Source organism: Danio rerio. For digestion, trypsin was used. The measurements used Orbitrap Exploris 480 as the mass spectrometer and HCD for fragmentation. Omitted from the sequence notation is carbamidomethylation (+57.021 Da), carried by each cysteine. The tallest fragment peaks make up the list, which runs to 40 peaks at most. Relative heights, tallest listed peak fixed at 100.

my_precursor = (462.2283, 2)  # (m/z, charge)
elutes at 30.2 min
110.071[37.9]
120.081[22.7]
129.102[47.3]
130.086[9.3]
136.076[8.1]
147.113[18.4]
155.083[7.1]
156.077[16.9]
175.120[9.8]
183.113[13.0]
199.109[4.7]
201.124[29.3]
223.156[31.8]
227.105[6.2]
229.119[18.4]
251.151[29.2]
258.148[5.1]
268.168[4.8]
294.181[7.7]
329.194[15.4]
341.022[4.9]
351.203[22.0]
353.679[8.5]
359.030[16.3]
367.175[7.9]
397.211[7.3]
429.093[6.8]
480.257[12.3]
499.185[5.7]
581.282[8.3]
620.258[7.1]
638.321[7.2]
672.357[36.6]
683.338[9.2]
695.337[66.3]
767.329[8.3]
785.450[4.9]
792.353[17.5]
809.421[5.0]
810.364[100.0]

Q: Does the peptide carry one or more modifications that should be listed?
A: None to report.

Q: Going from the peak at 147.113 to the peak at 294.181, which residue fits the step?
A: That is a gap of 147.068, so it matches phenylalanine (F) (residue mass 147.068).

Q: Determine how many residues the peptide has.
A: 9 residues in total.

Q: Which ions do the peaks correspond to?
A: {"147.113": "y1", "294.181": "y2", "351.203": "y3", "638.321": "y6", "695.337": "y7", "810.364": "y8", "229.119": "b2", "129.102": "y1-H2O", "130.086": "y1-NH3", "792.353": "y8-H2O", "201.124": "a2", "258.148": "a3", "120.081": "imm F"}

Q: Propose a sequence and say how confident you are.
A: IDGGTEGFK - 0.99

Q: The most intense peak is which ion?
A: The annotation at m/z 810.364 is y8, which stands for the last 8 residues (DGGTEGFK), charge 1+.

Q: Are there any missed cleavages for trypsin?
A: Missed cleavages: none.

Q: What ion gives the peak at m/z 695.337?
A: It is y7 at m/z 695.337: the last 7 residues (GGTEGFK), charge 1+.

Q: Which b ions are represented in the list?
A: b2.